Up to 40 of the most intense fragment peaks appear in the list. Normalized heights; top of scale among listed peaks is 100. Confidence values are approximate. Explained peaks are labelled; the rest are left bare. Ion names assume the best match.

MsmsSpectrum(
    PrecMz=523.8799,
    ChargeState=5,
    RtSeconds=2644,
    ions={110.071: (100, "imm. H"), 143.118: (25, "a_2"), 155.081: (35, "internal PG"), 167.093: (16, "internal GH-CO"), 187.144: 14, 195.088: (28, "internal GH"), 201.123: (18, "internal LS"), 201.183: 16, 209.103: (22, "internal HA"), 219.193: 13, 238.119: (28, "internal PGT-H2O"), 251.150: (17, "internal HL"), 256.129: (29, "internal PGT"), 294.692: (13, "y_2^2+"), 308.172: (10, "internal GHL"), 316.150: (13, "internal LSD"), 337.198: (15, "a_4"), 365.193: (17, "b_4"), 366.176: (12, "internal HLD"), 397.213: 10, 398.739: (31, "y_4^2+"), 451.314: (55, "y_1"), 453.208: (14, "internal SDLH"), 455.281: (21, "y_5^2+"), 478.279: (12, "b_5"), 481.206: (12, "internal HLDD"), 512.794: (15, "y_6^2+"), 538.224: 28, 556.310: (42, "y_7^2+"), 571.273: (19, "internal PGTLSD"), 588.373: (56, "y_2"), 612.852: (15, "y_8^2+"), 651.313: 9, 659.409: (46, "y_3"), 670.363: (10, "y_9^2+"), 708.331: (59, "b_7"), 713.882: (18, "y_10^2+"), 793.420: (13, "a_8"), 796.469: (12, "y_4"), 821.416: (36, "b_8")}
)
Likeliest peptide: AVGHLDDLPGTLSDLSDLHAHK[iTRAQ8plex] - 99%
Mods: an iTRAQ 8-plex tag on K22
Precursor error: -1.0 ppm
Intensity explained: 91%
Cleavages seen: 14 of 21
Residues the ladder does not order: A1-H4, P9-L12

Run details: The sample comes from Capra hircus. Recorded for this sample: strain: Anhui white goat; material: ovary; itraq mix: prepubertal and pubertal ovaries. The peptides result from digestion with trypsin. Recorded on Q Exactive HF.